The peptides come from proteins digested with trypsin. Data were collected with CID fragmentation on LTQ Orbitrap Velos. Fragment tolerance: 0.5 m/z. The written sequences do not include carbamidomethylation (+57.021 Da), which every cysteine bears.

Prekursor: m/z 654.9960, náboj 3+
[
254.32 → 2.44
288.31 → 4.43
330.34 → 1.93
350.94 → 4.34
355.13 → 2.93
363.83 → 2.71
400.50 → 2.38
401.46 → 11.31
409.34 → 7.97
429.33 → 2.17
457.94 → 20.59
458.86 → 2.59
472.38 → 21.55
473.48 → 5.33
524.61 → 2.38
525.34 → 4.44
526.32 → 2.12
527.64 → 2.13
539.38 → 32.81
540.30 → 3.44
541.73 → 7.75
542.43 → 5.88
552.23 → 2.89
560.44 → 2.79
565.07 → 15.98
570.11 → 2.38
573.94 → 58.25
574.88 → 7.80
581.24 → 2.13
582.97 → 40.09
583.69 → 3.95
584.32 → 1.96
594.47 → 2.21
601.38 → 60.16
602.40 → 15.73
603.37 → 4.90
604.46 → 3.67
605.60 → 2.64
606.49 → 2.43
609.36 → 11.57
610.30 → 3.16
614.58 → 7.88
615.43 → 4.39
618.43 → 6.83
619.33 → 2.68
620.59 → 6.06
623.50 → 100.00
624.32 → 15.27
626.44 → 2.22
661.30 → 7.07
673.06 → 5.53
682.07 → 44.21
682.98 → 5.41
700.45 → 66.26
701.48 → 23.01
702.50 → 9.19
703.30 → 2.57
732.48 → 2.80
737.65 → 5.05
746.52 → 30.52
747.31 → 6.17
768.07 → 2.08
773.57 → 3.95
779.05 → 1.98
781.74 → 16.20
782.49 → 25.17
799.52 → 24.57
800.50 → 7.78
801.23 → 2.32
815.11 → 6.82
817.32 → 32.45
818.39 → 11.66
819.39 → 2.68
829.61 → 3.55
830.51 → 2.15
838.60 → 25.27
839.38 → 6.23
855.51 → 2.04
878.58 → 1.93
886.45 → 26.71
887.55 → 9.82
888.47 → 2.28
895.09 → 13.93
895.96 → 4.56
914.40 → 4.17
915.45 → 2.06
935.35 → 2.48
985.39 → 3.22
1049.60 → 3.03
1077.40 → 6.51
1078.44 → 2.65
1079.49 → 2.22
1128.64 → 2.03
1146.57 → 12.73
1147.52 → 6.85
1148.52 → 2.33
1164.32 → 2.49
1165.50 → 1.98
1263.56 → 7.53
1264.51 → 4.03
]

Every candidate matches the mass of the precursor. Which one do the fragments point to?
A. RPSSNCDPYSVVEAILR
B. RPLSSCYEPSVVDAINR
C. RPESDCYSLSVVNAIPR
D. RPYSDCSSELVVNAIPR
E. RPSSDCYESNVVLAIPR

(A)
The b and y ions that match come to 32 for A, 8 for B, 7 for C, 10 for D and 6 for E.

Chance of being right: 99%
Matched peaks: 623.50: b11-H2O²⁺; 700.45: y6; 601.38: y5; 573.94: y10²⁺; 682.07: b12²⁺; 582.97: b10²⁺; 539.38: b9²⁺; 817.32: b7; 746.52: b13²⁺; 838.60: b15²⁺; 799.52: y7; 701.48: y6 13C; 472.38: y4; 457.94: b8²⁺; 781.74: b14²⁺; 565.07: y10-H2O²⁺; 602.40: y5 13C; 895.09: b16²⁺ or y16-H2O²⁺; 1146.57: y10; 818.39: b7 13C; 401.46: y3; 800.50: y7 13C; 1263.56: b11; 1147.52: y10 13C; 1077.40: b9; 542.43: b5; 473.48: y4 13C; 288.31: y2; 914.40: b8; 1264.51: b11 13C; 1049.60: y9; 1078.44: b9 13C; 254.32: b2; 915.45: b8 13C; 855.51: y15²⁺